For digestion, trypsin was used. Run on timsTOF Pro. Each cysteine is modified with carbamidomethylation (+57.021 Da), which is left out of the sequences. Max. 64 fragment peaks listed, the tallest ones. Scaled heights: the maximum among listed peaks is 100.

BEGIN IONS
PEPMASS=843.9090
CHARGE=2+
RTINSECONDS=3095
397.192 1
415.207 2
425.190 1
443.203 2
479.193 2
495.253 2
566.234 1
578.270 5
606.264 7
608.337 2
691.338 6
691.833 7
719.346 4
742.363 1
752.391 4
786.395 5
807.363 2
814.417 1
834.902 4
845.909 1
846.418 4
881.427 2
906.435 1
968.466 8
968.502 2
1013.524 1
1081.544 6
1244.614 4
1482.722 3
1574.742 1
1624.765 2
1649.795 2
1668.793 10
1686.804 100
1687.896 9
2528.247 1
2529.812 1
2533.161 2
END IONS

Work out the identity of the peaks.
a4 = 415.207, b4-H2O = 425.190, b4 = 443.203, y5 = 495.253, a5 = 578.270, b5 = 606.264, y6 = 608.337, y13^2 = 691.338, y13^2 M+1 = 691.833, b6 = 719.346, y8 = 752.391, prec-H2O^2 = 834.902, y9 = 881.427, y10 = 968.466, y11 = 1081.544, y12 = 1244.614, y14 = 1482.722, prec = 1686.804

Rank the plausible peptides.
- FGTHYLSEGSLGGSFK (very high, 99%)

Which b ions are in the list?
b4, b5 and b6.

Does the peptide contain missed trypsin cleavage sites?
None.